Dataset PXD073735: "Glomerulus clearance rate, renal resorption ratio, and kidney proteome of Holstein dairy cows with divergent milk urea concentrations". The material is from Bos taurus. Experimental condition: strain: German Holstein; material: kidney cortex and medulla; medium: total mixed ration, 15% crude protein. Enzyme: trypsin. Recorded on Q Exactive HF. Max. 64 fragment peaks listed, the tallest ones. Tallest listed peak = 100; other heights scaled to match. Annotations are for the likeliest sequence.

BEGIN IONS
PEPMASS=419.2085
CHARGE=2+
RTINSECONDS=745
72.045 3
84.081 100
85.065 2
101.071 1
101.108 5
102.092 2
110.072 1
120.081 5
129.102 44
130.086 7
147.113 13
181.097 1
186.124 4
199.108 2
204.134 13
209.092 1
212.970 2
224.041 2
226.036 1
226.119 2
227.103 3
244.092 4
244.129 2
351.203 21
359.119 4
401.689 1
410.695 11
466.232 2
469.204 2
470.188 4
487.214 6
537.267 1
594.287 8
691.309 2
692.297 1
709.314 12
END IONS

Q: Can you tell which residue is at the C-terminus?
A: Lysine, i.e. K.

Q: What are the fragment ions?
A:
147.113 y1 +K
204.134 y2 +G
351.203 y3 +F
466.232 y4 +D
537.267 y5 +A
594.287 y6 +G
709.314 y7 +D
244.129 b2 +KD
487.214 b5 +GAD
691.309 b7 +FG
129.102 y1-H2O
130.086 y1-NH3
186.124 y2-H2O
226.119 b2-H2O
227.103 b2-NH3
469.204 b5-H2O
470.188 b5-NH3
101.108 a1
410.695 prec-NH3^2
244.092 int. DGA
359.119 int. DGAD
84.081 K-NH3 immonium
120.081 F immonium

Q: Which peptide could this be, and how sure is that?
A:
#1 KDGADFGK (prob. 99%)

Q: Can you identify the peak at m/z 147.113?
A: m/z 147.113 corresponds to y1, i.e. the last residue (K), charge 1+.

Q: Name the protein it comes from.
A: Fructose-bisphosphate aldolase B (ALDOB, Q3T0S5), residues 140 to 147.

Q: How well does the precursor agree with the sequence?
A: The m/z calculates to 419.2087, so the error is -0.5 ppm.

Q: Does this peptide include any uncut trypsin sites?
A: Total missed: 1 (after K1).